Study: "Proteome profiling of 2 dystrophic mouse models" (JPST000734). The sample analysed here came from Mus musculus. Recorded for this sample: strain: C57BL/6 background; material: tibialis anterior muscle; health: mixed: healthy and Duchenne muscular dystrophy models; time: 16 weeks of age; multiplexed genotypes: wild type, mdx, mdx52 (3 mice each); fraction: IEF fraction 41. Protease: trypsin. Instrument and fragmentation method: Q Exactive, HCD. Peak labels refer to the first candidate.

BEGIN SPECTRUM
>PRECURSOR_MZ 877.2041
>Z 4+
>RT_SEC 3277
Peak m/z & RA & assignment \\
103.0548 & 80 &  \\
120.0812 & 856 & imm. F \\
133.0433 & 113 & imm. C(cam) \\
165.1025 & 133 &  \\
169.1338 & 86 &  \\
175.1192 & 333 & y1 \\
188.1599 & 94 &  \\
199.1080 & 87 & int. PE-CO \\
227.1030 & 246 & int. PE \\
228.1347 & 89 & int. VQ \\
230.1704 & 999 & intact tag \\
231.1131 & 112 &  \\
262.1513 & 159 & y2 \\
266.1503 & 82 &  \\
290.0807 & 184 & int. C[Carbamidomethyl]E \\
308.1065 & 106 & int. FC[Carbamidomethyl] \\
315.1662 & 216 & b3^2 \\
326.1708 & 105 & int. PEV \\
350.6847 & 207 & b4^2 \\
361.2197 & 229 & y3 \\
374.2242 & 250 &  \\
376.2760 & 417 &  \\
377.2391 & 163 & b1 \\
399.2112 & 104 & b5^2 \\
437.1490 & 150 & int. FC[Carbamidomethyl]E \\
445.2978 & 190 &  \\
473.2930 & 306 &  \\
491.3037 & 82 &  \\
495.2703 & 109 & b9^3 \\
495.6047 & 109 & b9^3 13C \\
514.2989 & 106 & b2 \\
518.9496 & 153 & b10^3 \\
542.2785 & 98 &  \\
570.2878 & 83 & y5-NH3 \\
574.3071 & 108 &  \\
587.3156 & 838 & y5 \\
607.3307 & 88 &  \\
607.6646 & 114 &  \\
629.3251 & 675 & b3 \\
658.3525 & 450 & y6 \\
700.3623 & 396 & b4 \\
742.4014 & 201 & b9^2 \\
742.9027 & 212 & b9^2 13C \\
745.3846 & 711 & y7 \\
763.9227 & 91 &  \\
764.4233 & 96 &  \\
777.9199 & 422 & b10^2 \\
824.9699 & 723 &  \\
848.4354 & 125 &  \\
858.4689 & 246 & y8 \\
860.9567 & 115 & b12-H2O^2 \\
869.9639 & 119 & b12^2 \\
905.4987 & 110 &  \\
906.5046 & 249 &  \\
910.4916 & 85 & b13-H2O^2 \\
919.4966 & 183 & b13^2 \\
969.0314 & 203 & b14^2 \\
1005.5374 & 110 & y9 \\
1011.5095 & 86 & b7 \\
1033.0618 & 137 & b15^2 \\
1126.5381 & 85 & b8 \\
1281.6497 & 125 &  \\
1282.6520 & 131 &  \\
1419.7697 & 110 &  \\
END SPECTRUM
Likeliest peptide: [TMT6plex]-FHDAPVDDK[TMT6plex]APSVVQFC[Carbamidomethyl]EFLSAPEVSR [99%]
Modifications: a TMT 6/10/11-plex tag on the N-terminus, a TMT 6/10/11-plex tag on K9 and carbamidomethylation on C17 | Mass error: +3.4 ppm | Matched intensity: 72% | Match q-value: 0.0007 | Protein match: Ankyrin repeat and SOCS box protein 2 (Asb2, Q8K0L0) | Location: 524-550 | Neutral mass: 3504.787 Da
Probably mixed in: [TMT6plex]-GSVPYDAELSFALR [z=2] - 374.2242 [b2]; 473.2930 [b3]; 848.4354 [b6]; 906.5046 [y8]; 1281.6497 [y11]